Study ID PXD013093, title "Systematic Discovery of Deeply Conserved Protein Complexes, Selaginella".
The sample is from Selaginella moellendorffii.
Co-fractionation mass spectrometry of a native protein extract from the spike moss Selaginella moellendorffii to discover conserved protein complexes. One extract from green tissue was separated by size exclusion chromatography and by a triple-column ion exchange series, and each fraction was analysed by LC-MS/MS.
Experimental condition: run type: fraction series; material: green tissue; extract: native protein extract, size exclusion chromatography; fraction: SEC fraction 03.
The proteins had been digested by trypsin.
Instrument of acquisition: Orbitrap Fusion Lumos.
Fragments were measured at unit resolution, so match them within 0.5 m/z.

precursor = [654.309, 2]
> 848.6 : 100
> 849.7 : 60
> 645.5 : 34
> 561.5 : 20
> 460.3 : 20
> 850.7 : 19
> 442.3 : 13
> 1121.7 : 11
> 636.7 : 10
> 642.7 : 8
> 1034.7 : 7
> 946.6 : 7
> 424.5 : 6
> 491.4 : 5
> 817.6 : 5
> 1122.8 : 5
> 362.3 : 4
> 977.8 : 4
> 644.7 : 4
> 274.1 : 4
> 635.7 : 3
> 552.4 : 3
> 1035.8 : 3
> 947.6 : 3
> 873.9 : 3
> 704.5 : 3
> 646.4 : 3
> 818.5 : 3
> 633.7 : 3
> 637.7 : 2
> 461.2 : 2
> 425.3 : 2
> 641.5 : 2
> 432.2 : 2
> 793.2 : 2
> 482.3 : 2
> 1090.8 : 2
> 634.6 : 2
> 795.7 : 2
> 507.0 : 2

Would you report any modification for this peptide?
No modifications to list.

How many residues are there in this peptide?
13 residues long.

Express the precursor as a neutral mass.
Subtract 1.00728 from the m/z and multiply the result by 2: 1306.603 Da.

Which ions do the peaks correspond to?
y4 = 362.3, y5 +E = 491.4, y8 +PFL = 848.6, y9 +E = 977.8, y10 +G = 1034.7, y11 +S = 1121.7, y11++ = 561.5, b3 +GES = 274.1, b5 +GE = 460.3, b7 +PF = 704.5, b8 +L = 817.6, b9 +E = 946.6, b5-H2O = 442.3, parent-H2O++ = 645.5, b5 iso1 = 461.2, b8 iso1 = 818.5, y8 iso1 = 849.7, b9 iso1 = 947.6, y10 iso1 = 1035.8, y11 iso1 = 1122.8

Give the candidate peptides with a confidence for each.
{"GESGEPFLEGSAK": 0.99}

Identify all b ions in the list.
b3, b5, b7, b8 and b9.

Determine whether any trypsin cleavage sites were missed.
Zero.

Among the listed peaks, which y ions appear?
y4, y5, y8, y9, y10 and y11.